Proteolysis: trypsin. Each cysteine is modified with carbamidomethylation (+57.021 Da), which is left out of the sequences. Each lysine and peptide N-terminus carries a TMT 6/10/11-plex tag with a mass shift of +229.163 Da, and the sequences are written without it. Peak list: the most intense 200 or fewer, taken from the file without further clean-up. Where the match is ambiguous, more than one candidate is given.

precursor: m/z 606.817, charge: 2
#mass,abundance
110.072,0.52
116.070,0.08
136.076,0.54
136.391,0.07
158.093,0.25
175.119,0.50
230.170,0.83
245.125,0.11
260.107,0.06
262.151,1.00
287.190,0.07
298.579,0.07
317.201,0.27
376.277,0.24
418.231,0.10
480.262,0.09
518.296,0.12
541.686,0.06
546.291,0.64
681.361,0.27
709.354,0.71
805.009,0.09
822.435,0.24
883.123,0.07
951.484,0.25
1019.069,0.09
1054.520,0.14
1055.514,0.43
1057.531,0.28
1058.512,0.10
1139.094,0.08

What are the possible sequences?
GMQYLESR - 99%

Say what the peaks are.
262.151 (y2) | 230.170 (intact tag) | 709.354 (b4) | 546.291 (b3) | 136.076 (imm(Y)) | 175.119 (y1) | 681.361 (a4) | 951.484 (b6) | 158.093 (y1-NH3) | 822.435 (b5) | 518.296 (a3) | 245.125 (y2-NH3) | 418.231 (b2) | 287.190 (b1) | 260.107 (internal MQ)

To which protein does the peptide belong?
Fibroblast growth factor receptor 4 (FGFR4, P22455), residues 599 to 606.

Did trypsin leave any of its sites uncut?
Missed sites: 0.

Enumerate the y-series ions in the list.
y1 and y2.